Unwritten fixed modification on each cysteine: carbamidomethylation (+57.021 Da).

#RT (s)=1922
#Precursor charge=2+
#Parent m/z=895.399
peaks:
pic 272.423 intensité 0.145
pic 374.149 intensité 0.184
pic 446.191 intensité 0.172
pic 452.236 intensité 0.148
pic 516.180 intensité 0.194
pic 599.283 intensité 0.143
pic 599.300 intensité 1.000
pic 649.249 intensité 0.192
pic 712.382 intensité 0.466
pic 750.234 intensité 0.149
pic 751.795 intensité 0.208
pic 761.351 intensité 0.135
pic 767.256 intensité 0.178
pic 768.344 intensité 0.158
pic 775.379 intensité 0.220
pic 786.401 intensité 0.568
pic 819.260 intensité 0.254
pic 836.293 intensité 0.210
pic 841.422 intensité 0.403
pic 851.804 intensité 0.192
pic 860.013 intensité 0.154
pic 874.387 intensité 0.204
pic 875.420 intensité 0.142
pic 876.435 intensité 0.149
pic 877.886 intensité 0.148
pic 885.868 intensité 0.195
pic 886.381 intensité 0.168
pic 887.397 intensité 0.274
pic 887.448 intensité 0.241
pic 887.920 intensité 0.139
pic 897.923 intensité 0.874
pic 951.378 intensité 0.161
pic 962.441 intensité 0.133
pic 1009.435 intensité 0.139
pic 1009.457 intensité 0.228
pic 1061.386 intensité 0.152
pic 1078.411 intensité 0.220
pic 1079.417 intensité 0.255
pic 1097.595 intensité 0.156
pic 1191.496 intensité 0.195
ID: QCSASCAAIEIPKPEE (confidence 0.90)
Calculated mass: 1788.8022 Da
Share of listed intensity explained: 38%
Bonds covered: 5 of 15
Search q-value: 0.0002
Neutral mass: 1788.783 Da
Peak assignments: 599.300 = y5; 712.382 = y6; 841.422 = y7; 1079.417 = b10 M+1; 819.260 = b8-NH3; 1078.411 = b10; 836.293 = b8; 1191.496 = b11; 516.180 = b5-H2O; 374.149 = y3; 886.381 = precursor-H2O++; 1061.386 = b10-NH3

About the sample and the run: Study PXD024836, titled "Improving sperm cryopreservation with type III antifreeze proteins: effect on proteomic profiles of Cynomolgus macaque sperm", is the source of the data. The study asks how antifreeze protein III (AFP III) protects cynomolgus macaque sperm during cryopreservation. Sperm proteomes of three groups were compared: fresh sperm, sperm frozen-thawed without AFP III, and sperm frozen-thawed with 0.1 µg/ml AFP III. Sample conditions: organism: Macaca fascicularis; material: sperm. Cleavage enzyme: trypsin. Note that the instrument was timsTOF Pro.